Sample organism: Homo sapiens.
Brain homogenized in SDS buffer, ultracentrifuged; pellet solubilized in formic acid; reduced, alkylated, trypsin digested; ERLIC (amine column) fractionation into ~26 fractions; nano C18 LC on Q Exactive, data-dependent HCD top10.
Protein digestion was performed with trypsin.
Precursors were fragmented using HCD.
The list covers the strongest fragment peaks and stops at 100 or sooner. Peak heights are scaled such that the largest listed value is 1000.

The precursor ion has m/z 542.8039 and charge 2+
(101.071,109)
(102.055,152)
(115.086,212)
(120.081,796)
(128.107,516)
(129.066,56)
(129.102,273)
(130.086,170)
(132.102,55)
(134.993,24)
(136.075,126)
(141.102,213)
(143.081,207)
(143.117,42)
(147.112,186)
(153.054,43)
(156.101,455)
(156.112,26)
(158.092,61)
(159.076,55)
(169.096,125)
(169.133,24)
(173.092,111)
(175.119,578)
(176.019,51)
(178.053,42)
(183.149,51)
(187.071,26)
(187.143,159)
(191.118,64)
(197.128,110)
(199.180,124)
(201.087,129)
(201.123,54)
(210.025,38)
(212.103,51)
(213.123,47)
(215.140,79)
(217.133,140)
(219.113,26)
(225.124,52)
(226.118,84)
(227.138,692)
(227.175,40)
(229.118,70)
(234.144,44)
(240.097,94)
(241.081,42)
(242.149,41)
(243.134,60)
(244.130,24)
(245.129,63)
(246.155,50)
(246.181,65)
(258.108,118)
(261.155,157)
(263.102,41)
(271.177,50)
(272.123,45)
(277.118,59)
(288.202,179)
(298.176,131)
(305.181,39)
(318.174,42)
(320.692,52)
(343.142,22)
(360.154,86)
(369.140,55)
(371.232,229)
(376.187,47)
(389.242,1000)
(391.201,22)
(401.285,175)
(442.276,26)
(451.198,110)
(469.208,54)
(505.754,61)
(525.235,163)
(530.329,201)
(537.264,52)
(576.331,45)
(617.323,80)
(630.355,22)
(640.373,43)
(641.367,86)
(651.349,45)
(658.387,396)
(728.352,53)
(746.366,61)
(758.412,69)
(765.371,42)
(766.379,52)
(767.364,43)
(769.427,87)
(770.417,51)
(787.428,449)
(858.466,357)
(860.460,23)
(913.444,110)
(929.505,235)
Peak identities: 101.07: imm(Q), 102.06: imm(E), 128.11: a1+, 156.10: b1+, 158.09: y1-NH3+, 175.12: y1+, 227.14: b2+, 271.18: y2-NH3+, 272.12: int AAE, 288.20: y2+, 298.18: b3+, 320.69: y5-H2O++, 401.29: y3+, 530.33: y4+, 537.26: b5-H2O+, 640.37: y5-H2O+, 641.37: y5-NH3+, 658.39: y5+, 787.43: y6+, 858.47: y7+, 929.51: y8+
Best match: [Acetyl]-LAAEQELIR, confident
Elemental formula: C47H81N13O16
Precursor error: +0.8 ppm
Bond coverage: 8 of 8
Precursor neutral mass: 1083.593 Da
Order not shown by the fragments: none